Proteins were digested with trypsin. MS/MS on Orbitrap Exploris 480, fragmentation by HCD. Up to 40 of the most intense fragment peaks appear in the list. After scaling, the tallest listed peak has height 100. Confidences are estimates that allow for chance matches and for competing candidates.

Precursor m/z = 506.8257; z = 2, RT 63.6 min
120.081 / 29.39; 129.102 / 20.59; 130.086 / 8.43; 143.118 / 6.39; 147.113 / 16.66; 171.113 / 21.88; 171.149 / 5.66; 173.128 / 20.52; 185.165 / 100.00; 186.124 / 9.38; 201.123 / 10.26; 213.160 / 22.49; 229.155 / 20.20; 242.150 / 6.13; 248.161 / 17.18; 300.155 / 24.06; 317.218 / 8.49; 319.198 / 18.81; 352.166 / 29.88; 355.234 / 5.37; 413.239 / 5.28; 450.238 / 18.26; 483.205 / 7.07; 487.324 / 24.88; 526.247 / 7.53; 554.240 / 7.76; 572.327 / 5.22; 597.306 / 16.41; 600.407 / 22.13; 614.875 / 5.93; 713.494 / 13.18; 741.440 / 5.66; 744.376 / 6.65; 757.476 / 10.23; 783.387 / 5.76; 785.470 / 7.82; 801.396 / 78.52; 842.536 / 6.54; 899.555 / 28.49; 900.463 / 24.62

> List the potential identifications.
LGELIGLAVK [99%]

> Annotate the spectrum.
899.555 -> y9, 487.324 -> y5, 300.155 -> b3, 600.407 -> y6, 171.113 -> b2, 129.102 -> y1-H2O, 229.155 -> y2-NH3, 147.113 -> y1, 713.494 -> y7, 317.218 -> y3, 130.086 -> y1-NH3, 842.536 -> y8, 143.118 -> a2, 242.150 -> int GLA, 355.234 -> int IGLA, 413.239 -> b4

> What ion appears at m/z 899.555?
m/z 899.555 is labelled y9, which refers to the last 9 residues (GELIGLAVK), charge 1+.

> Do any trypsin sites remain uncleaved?
None present.

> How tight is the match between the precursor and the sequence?
The calculated m/z is 506.8237, so the error is +4.0 ppm.

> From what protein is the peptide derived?
Adenosylcobinamide amidohydrolase (GQ588_01730, A0A857DE01), residues 217 to 226.